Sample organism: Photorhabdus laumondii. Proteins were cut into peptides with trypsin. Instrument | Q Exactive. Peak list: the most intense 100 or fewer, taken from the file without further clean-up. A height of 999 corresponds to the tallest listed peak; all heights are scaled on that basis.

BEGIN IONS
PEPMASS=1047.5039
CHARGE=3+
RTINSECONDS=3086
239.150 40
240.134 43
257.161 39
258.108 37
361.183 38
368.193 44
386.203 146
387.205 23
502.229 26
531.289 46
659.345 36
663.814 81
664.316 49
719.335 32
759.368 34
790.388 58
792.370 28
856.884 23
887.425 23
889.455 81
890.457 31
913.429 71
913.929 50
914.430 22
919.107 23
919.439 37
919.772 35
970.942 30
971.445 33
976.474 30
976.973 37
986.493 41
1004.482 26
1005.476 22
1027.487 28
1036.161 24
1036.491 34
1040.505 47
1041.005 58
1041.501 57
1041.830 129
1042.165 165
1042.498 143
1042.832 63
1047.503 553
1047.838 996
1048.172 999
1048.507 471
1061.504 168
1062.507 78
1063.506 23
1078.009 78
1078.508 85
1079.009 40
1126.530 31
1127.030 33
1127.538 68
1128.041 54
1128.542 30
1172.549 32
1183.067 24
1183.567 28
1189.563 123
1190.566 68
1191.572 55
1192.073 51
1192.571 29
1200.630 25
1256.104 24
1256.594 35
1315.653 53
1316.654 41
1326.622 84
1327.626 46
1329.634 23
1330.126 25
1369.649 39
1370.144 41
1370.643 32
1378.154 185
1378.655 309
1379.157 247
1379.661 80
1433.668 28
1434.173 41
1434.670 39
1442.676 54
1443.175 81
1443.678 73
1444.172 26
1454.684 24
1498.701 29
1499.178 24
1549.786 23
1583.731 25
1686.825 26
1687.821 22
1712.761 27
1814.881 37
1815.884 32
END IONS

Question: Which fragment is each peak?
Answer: b2-H2O = 239.150, b2-NH3 = 240.134, b2 = 257.161, QE internal = 258.108, y3 = 361.183, b3-H2O = 368.193, b3 = 386.203, b3 M+1 = 387.205, QEPF internal = 502.229, y5 = 531.289, y6 = 659.345, y12(2+) = 663.814, y12(2+) M+1 = 664.316, y13-NH3(2+) = 719.335, b6 = 759.368, y7 = 790.388, y14(2+) = 792.370, y15(2+) = 856.884, b7 = 887.425, y8 = 889.455, y8 M+1 = 890.457, y16(2+) = 913.429, y16(2+) M+1 = 913.929, y16(2+) M+2 = 914.430, y24(3+) = 919.107, y24(3+) M+1 = 919.439, y24(3+) M+2 = 919.772, y17(2+) = 970.942, y17(2+) M+1 = 971.445, b16(2+) = 976.474, b16(2+) M+1 = 976.973, b8 = 986.493, y9 = 1004.482, y9 M+1 = 1005.476, y18(2+) = 1027.487, b17(2+) = 1040.505, b17(2+) M+1 = 1041.005, b17(2+) M+2 = 1041.501, parent-NH3(3+) = 1041.830, parent-NH3(3+) M+1 = 1042.165, parent-NH3(3+) M+2 = 1042.498, parent-NH3(3+) M+3 = 1042.832, parent(3+) = 1047.503, parent(3+) M+1 = 1047.838, parent(3+) M+2 = 1048.172, parent(3+) M+3 = 1048.507, y10 = 1061.504, y10 M+1 = 1062.507, y10 M+2 = 1063.506, y19(2+) = 1078.009, y19(2+) M+1 = 1078.508, y19(2+) M+2 = 1079.009, b19(2+) = 1126.530, b19(2+) M+1 = 1127.030, y20(2+) = 1127.538, y20(2+) M+1 = 1128.041, y20(2+) M+2 = 1128.542, y11-NH3 = 1172.549, y21-NH3(2+) = 1183.067, y21-NH3(2+) M+1 = 1183.567, y11 = 1189.563, y11 M+1 = 1190.566, y11 M+2 = 1191.572, y11 M+3 = 1192.571, b10 = 1200.630, y22(2+) = 1256.104, y22(2+) M+1 = 1256.594, b11 = 1315.653, b11 M+1 = 1316.654, y12 = 1326.622, y12 M+1 = 1327.626, y23(2+) = 1329.634, y23(2+) M+1 = 1330.126, y24-NH3(2+) = 1369.649, y24-NH3(2+) M+1 = 1370.144, y24-NH3(2+) M+2 = 1370.643, y24(2+) = 1378.154, y24(2+) M+1 = 1378.655, y24(2+) M+2 = 1379.157, y24(2+) M+3 = 1379.661, y25-H2O(2+) = 1433.668, y25-H2O(2+) M+1 = 1434.173, y25-H2O(2+) M+2 = 1434.670, y25(2+) = 1442.676, y25(2+) M+1 = 1443.175, y25(2+) M+2 = 1443.678, y25(2+) M+3 = 1444.172, y13 = 1454.684, y14 = 1583.731, b14 = 1686.825, b14 M+1 = 1687.821, y15 = 1712.761, b15 = 1814.881, b15 M+1 = 1815.884

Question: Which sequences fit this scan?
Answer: KQEPFEQVTLDIEEQHQGDVMQGLGER
Match confidence: 99%